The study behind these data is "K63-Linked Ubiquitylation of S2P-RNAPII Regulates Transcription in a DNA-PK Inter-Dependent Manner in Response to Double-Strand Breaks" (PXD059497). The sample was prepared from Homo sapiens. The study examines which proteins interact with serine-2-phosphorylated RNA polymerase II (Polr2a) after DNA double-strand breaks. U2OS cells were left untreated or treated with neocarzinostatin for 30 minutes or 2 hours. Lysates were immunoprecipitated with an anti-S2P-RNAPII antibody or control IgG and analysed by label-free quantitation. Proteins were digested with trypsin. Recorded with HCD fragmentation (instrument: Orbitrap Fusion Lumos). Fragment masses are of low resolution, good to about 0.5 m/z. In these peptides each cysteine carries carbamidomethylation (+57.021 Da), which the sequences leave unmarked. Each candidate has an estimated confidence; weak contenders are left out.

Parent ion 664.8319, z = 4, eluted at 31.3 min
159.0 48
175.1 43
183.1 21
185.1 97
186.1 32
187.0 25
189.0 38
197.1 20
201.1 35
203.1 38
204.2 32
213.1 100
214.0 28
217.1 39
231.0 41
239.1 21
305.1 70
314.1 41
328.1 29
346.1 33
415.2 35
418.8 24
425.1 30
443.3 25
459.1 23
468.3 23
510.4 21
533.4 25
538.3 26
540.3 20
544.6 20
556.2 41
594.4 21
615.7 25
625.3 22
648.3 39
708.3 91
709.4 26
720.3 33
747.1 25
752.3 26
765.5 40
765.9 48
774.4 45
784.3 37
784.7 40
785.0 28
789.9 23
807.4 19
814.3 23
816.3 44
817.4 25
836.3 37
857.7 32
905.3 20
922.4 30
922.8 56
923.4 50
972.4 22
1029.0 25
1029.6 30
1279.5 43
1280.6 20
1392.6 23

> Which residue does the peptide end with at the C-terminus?
The residue is lysine (K).

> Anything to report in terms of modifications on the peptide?
Modifications to report: none.

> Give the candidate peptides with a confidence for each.
SAPDTELVNVTHLNTEVKNSSDTGK 99%

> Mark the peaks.
y7+ = 708.3; y3+ = 305.1; y17++ = 922.8; b2+ = 159.0; y15++ = 816.3; y12+ = 1279.5; b22+++ = 784.7; y14++ = 765.5; y18+++ = 648.3; y8+ = 836.3; y7+ iso1 = 709.4; y19++ = 1029.0; y8++ = 418.8; y9++ = 468.3; y13+ = 1392.6; y18++ = 972.4; y12+ iso1 = 1280.6

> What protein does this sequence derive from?
Cyclin-dependent kinase 12 (CDK12, Q9NYV4), residues 456 to 480.